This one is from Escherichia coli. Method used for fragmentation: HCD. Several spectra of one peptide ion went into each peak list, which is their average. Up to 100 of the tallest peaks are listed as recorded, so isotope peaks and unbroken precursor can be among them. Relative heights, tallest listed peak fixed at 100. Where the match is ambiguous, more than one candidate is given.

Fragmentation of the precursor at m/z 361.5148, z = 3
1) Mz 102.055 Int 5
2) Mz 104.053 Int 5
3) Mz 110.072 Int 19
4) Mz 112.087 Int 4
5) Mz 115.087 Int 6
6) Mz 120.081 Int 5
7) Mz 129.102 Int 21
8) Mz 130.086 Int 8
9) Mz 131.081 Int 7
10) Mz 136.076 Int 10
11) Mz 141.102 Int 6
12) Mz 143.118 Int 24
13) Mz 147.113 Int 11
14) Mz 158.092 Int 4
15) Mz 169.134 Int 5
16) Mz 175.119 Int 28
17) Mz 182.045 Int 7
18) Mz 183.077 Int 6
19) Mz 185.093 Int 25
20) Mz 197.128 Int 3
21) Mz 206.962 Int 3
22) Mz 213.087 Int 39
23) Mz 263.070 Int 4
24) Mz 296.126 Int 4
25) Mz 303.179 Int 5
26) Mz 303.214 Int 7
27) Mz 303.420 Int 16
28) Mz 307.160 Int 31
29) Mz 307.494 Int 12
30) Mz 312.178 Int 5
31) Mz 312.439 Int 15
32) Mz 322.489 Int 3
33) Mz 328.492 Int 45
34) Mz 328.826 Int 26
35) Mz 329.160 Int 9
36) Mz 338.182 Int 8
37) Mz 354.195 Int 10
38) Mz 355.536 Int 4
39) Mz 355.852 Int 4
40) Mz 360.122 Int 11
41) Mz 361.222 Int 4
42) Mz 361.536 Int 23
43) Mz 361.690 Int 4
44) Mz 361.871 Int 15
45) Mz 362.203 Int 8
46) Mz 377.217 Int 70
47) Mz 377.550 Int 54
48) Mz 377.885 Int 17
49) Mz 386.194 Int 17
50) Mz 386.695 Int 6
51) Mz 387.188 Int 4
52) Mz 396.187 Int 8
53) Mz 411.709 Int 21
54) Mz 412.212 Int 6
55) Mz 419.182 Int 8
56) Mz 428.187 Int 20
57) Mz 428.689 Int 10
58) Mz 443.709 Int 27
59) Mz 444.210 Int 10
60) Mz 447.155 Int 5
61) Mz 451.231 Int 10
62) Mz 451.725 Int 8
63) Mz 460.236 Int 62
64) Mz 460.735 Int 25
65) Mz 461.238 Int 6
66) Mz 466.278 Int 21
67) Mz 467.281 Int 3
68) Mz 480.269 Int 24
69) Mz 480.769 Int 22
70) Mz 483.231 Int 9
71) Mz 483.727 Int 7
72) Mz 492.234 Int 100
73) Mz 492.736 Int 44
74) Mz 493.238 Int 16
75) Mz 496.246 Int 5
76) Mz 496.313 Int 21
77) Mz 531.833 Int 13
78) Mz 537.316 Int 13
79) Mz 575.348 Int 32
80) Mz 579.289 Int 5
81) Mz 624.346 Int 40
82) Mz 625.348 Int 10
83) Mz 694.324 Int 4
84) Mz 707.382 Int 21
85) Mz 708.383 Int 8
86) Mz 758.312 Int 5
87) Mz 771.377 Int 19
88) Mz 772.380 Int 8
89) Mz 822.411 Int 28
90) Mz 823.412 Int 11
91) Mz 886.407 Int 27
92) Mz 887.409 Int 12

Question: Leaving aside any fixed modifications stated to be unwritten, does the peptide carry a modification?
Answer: Yes. The peptide carries the following: oxidation on M4.

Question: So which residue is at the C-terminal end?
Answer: K, that is, lysine.

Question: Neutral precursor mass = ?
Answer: Neutral mass: 1081.523 Da; formula: (m/z − 1.00728) × 3.

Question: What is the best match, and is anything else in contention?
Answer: VPDM[Oxidation]SAYRK [confident]

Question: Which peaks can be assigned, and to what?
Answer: 104.053 immonium M, 112.087 immonium R-NH3, 129.102 y1-H2O, 130.086 y1-NH3, 136.076 immonium Y, 147.113 y1, 169.134 a2, 197.128 b2, 303.214 y2, 328.492 y8+++, 328.826 y8+++ isotope, 329.160 y8+++ 2nd isotope, 354.195 y6-CH4SO++, 360.122 int PDM[Oxidation], 386.194 y6++, 386.695 y6++ isotope, 411.709 y7-CH4SO++, 412.212 y7-CH4SO++ isotope, 443.709 y7++, 444.210 y7++ isotope, 447.155 int PDM[Oxidation]S, 460.236 y8-CH4SO++, 460.735 y8-CH4SO++ isotope, 461.238 y8-CH4SO++ 2nd isotope, 466.278 y3, 467.281 y3 isotope, 483.231 y8-H2O++, 483.727 y8-H2O++ isotope, 492.234 y8++, 492.736 y8++ isotope, 493.238 y8++ 2nd isotope, 537.316 y4, 624.346 y5, 625.348 y5 isotope, 707.382 y6-CH4SO, 708.383 y6-CH4SO isotope, 771.377 y6, 772.380 y6 isotope, 822.411 y7-CH4SO, 823.412 y7-CH4SO isotope, 886.407 y7, 887.409 y7 isotope